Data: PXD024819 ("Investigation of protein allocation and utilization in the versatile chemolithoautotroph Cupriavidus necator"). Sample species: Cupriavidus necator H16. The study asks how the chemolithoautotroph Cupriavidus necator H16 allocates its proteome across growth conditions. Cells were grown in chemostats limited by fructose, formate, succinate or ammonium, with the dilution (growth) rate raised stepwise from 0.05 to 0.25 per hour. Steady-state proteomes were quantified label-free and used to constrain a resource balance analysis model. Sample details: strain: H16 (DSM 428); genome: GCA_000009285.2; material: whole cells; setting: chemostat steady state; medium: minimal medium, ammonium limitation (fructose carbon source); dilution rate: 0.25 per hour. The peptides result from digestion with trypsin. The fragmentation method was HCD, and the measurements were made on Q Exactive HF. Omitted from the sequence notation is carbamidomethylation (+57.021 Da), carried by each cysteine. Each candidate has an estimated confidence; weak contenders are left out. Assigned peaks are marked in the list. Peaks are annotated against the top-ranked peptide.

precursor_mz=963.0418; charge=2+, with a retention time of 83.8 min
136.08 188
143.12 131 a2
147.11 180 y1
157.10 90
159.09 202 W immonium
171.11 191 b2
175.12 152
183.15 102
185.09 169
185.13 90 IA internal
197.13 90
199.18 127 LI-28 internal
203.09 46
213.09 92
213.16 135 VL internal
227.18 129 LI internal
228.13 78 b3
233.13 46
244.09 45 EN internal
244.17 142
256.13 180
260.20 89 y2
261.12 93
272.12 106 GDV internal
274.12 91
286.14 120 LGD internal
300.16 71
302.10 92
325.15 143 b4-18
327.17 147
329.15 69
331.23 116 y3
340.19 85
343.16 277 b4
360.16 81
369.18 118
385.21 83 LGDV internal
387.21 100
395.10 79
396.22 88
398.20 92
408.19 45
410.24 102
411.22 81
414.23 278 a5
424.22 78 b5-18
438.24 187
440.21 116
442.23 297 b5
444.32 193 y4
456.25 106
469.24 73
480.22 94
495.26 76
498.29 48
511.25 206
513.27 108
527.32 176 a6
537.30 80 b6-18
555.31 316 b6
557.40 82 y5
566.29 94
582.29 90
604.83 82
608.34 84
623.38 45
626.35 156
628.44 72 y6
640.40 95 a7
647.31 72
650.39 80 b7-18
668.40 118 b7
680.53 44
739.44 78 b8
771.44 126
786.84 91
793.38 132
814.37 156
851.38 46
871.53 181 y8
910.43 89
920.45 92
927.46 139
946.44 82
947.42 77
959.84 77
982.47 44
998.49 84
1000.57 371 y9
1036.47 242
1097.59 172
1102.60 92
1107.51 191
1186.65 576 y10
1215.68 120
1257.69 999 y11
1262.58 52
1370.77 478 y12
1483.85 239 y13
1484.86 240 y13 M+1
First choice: GLGDVLIAWENEAILAIK - 0.99
PTMs: none
Precursor mass error: +1.1 ppm
Protein: Sulfate-binding protein (cysP, Q0K9H7)
Position in protein: 205-222
Neutral mass: 1924.069 Da
Residues the ladder does not order: G1-L2, N11-E12